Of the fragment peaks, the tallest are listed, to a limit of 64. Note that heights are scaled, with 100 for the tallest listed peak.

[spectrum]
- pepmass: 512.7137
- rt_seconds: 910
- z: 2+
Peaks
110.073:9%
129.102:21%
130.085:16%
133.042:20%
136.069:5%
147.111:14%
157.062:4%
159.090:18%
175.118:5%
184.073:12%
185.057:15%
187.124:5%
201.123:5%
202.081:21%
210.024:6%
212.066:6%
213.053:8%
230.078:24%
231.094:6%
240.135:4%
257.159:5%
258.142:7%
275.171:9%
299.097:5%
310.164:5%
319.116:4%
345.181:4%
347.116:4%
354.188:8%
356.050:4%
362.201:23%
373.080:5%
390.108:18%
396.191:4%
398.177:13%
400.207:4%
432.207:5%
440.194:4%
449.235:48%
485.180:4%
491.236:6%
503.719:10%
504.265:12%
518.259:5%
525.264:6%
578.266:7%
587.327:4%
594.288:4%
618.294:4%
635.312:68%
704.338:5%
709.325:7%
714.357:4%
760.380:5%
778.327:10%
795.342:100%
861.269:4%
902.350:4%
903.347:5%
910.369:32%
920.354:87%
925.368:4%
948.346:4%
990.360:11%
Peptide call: NDC[Carbamidomethyl]WSSQK, confident
Chemical formula: C41H61N13O16S
Precursor error: +4.7 ppm
Intensity explained: 62%
Precursor neutral mass: 1023.413 Da
Residues whose order the peaks leave open: none
Matched peaks:
m/z 129.10: y1-H2O
m/z 130.09: y1-NH3
m/z 133.04: immonium C(cam)
m/z 147.11: y1
m/z 159.09: immonium W
m/z 202.08: a2
m/z 212.07: b2-H2O
m/z 213.05: b2-NH3
m/z 230.08: b2
m/z 257.16: y2-H2O
m/z 258.14: y2-NH3
m/z 275.17: y2
m/z 345.18: y3-NH3
m/z 347.12: int C[Carbamidomethyl]W
m/z 362.20: y3
m/z 373.08: b3-NH3
m/z 390.11: b3
m/z 398.18: y6 2+
m/z 432.21: y4-NH3
m/z 449.24: y4
m/z 618.29: y5-NH3
m/z 635.31: y5
m/z 778.33: y6-NH3
m/z 795.34: y6
m/z 910.37: y7

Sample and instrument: The sample material stems from Bacillus thuringiensis. Protein (10 µg) reduced with DTT, alkylated with iodoacetamide, trypsin digested; nanoLC on C18 (7–40% acetonitrile, 20 min) with data-dependent acquisition on a TripleTOF 6600plus. The protease here was trypsin. Data acquired on TripleTOF 6600.